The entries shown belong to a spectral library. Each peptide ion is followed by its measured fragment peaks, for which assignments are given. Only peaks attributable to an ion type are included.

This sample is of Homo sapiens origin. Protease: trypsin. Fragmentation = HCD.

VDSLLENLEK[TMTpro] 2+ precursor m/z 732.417
580.361/100 "y2"; 451.318/74 "y1";
807.487/60 "y4"; 936.529/59 "y5";
284.123/57 "b3-H2O"; 215.102/54 "b2";
302.134/54 "b3"; 693.444/43 "y3";
298.139/28 "internal-DSL-H2O"; 1049.613/25 "y6";
397.207/21 "b4-H2O"; 316.150/20 "internal-DSL";
173.128/20 "internal-SL-CO"; 201.123/17 "internal-SL";
305.213/16 "intact tag"; 562.350/16 "y2-H2O";
243.133/15 "internal-LE"; 429.233/14 "internal-DSLL";
387.223/14 "a4"; 203.066/12 "internal-DS";
918.519/11 "y5-H2O"; 187.107/11 "a2";
919.502/11 "y5-NH3"; 357.176/11 "internal-LEN";
415.217/10 "b4"; 790.461/10 "y4-NH3";
199.180/8 "internal-LL-CO"; 215.138/7 "internal-LE-CO";
227.175/7 "internal-LL"; 500.306/6 "a5";
314.207/6 "internal-SLL"; 183.112/5 "internal-SL-H2O";
528.301/5 "b5"; 244.092/5 "internal-EN";
226.082/5 "internal-EN-H2O"; 1032.587/5 "y6-NH3";
296.196/5 "internal-SLL-H2O"
ID confidence: confident, 99%